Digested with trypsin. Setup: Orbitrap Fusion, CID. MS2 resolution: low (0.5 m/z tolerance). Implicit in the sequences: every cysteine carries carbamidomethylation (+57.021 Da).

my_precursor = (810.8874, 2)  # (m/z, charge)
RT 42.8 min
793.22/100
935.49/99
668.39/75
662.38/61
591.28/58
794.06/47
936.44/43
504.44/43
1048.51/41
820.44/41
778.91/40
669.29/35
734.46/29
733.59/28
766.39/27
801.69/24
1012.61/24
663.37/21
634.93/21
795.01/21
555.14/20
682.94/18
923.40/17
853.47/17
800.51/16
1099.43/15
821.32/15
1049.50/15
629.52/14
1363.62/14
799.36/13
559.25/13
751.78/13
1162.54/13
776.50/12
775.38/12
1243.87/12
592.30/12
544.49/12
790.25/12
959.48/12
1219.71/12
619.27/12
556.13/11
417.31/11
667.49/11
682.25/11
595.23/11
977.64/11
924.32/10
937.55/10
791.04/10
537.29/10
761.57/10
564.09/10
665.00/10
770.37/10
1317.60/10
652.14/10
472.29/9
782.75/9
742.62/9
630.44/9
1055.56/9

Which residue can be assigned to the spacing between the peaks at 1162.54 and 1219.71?
A residue mass of 57.02, that of glycine (G), matches the observed gap of 57.17.

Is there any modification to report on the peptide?
No, nothing to report.

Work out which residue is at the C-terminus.
Arginine (R).

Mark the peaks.
417.31 = y3; 504.44 = y4; 591.28 = y5; 662.38 = y6; 733.59 = y7; 820.44 = y8; 935.49 = y9; 1048.51 = y10; 1162.54 = y11; 1219.71 = y12; 1363.62 = y14; 959.48 = b10; 1317.60 = b14; 555.14 = b6-H2O; 668.39 = b7-H2O; 1012.61 = b11-H2O; 1099.43 = b12-H2O; 592.30 = y5 13C; 663.37 = y6 13C; 669.29 = b7-H2O 13C; 821.32 = y8 13C; 936.44 = y9 13C; 1049.50 = y10 13C

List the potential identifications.
* EQGSGNLDSAASSLER (near certain)

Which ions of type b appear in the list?
b10 and b14.

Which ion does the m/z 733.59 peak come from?
The m/z 733.59 peak is y7, meaning the last 7 residues (AASSLER), charge 1+.